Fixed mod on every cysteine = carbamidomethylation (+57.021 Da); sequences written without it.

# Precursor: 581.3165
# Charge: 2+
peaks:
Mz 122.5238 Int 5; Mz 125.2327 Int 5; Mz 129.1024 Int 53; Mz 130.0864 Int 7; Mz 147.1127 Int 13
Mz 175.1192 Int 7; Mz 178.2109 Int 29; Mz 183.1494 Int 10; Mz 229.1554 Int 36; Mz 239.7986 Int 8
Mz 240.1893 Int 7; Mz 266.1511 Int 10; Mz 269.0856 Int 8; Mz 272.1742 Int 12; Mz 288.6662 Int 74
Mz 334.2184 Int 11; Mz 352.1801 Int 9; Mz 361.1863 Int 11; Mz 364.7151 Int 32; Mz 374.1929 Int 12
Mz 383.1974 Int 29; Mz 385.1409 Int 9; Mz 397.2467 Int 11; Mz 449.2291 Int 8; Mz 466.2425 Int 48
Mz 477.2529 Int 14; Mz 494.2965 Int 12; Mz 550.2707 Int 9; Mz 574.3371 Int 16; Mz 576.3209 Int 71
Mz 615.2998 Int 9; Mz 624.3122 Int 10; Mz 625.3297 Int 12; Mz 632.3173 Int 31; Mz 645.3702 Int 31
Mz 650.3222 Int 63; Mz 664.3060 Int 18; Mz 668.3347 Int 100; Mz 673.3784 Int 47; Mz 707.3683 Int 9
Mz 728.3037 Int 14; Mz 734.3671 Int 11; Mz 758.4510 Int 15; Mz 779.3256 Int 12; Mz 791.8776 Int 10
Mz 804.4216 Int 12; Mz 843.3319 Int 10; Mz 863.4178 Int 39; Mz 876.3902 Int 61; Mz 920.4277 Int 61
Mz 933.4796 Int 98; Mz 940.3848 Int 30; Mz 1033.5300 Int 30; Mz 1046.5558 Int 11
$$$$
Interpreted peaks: 229.1554 [y2 +LP]; 397.2467 [y4 +PA]; 494.2965 [y5 +P]; 466.2425 [b4]; 668.3347 [b6 +TT]; 383.1974 [b7²⁺ +P]; 933.4796 [b9 +PA]; 1046.5558 [b10 +L]; 550.2707 [b5-NH3]; 650.3222 [b6-H2O]; 374.1929 [b7-H2O²⁺]; 266.1511 [PPA internal]
Best candidate: QTHVTTPPALP, 98%
Modifications: none
Chemical formula: C52H84N14O16
Mass error: -0.5 ppm
Bond coverage: 5 of 10
Measured neutral mass: 1160.618 Da

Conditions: The study's record names Spodoptera frugiperda and Trichoplusia ni. Experimental condition: strain: High Five; material: cells; extract: tryptic peptides, high pH reversed-phase prefractionated; method: MaxQuant Andromeda peak list, HCD FTMS. Proteins were cut into peptides with trypsin. Fragment peaks have been charge-reduced to 1+ wherever their charge could be determined.